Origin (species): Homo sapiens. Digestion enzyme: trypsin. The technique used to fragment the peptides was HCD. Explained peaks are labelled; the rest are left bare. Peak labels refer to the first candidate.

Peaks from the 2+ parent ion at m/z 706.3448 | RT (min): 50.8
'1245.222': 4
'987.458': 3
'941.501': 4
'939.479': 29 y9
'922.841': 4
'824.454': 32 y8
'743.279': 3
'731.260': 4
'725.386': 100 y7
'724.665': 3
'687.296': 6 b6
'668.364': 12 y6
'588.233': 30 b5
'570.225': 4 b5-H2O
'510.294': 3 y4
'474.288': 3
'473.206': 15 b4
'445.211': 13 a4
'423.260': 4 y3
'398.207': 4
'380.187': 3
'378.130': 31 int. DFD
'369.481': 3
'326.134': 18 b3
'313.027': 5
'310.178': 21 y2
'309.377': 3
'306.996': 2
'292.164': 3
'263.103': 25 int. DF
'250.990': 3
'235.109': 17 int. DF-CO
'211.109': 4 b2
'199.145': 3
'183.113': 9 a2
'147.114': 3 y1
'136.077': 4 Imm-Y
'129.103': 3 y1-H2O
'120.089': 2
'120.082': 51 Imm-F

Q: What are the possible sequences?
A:
* (-17.03)-QVDFDVGSASIYK	confident